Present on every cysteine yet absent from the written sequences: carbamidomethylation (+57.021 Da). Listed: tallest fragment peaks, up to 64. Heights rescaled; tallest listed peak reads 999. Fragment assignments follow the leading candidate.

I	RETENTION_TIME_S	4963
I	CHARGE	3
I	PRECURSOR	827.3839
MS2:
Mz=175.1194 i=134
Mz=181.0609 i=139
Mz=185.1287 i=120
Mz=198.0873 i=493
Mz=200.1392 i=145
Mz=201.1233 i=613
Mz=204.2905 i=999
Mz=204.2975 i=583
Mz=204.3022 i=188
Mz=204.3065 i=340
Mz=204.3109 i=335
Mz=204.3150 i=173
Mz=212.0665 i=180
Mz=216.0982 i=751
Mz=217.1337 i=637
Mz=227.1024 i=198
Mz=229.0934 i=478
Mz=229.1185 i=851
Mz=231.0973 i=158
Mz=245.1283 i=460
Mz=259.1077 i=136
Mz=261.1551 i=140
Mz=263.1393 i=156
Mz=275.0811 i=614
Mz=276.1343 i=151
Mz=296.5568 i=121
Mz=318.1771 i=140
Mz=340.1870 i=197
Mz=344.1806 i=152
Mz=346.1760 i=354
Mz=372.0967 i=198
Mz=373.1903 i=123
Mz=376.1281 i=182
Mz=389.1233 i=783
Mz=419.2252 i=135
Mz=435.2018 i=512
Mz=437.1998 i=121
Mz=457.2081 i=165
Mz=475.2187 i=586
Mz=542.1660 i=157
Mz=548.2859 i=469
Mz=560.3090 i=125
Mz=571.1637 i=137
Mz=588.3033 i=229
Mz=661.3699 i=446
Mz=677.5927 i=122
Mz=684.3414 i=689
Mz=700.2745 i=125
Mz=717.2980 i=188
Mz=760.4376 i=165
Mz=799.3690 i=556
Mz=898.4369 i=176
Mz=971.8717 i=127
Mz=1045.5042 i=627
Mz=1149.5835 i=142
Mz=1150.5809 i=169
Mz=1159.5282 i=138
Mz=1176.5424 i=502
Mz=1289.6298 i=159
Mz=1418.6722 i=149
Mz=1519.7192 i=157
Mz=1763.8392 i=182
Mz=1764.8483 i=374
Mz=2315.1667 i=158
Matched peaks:
y2	261.1551
y3	318.1771
y4	419.2252
y6	684.3414
y7	799.3690
y8	898.4369
y9	1045.5042
y10	1176.5424
y11	1289.6298
y12	1418.6722
y13	1519.7192
y15	1763.8392
b2	216.0982
b3	376.1281
b6	717.2980
y10-NH3	1159.5282
b2-H2O	198.0873
b6-NH3	700.2745
internal TEI	344.1806
internal PFT	346.1760
internal NCN	389.1233
internal PFTE	475.2187
internal PFTEI	588.3033
y15 M+1	1764.8483
Assignment: TNCNNIPFTEIMFVDHQTGNK
Estimated confidence: confident, 99%
Molecular formula: C106H162N30O35S2
Theoretical neutral mass: 2479.1260 Da
Matched intensity: 41%
Probable co-eluting peptide: VEFQDCLVLLCQK (2+), giving b2 229.1185, y3 435.2018, y4 548.2859, y5 661.3699, y6 760.4376

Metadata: Cleaved with trypsin. For these measurements the instrument was Q Exactive.